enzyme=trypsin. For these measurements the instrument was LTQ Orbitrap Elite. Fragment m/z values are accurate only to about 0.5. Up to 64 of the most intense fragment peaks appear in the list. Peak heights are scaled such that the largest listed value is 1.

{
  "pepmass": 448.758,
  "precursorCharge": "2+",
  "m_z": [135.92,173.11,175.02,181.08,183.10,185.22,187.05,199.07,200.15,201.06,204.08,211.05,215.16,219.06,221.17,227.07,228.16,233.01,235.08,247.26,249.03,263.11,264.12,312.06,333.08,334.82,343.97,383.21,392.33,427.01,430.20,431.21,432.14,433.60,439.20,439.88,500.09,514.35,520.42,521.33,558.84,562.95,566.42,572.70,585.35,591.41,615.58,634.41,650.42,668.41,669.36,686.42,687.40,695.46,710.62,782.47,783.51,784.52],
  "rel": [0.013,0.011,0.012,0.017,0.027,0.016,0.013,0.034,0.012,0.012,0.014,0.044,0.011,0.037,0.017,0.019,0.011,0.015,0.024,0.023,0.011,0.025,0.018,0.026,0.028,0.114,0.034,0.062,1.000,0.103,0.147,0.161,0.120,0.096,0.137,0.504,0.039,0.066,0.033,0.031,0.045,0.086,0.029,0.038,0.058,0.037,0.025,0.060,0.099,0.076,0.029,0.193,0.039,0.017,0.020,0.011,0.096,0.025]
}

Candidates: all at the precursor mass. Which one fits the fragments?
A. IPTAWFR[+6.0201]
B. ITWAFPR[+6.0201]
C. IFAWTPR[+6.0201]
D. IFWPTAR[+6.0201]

A
b and y ions matched: 10 for A, 5 for B, 3 for C and 3 for D.

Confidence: firm
Peak annotations: 183.10 [a(2)], 211.05 [b(2)], 334.82 [y(5)-H2O(2+)], 392.33 [y(6)(2+)], 439.88 [precursor-H2O(2+)], 514.35 [y(3)], 585.35 [y(4)], 668.41 [y(5)-H2O], 686.42 [y(5)], 687.40 [y(5) 13C], 783.51 [y(6)], 784.52 [y(6) 13C]